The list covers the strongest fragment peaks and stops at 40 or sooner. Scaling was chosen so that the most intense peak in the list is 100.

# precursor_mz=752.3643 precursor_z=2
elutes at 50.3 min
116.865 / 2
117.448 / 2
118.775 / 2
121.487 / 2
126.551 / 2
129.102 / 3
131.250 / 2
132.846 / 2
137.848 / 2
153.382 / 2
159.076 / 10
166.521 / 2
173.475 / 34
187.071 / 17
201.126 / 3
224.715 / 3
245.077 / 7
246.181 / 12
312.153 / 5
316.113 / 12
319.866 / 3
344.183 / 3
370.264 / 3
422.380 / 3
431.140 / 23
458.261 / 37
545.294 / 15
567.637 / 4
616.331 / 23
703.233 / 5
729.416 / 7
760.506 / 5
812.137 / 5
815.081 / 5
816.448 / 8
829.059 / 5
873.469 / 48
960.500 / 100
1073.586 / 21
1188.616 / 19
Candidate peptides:
#1 DAEDLSGSIASPDVK (confident)
PTMs: none; Precursor mass error: +2.7 ppm; Matched intensity: 80%; Cleavages seen: 11 of 14; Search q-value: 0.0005; Organism: Homo sapiens; Precursor neutral mass: 1502.714 Da
Peaks accounted for: y2 at 246.181, y4 at 458.261, y5 at 545.294, y6 at 616.331, y7 at 729.416, y8 at 816.448, y9 at 873.469, y10 at 960.500, y11 at 1073.586, y12 at 1188.616, b2 at 187.071, b3 at 316.113, b4 at 431.140, y1-H2O at 129.102, y3-NH3 at 344.183, a2 at 159.076, LS internal at 201.126, ED internal at 245.077, PDV internal at 312.153

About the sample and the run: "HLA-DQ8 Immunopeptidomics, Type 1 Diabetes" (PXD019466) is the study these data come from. In terms of species, the sample is from Homo sapiens. Sample conditions: material: B lymphoblastoid cells (EBV-transformed), HLA-DQ8 immunopurified peptides; extract: anti-HLA-DQ immunoaffinity, acid elution. These are peptides measured without any protease digest. Instrument of acquisition: Orbitrap Fusion.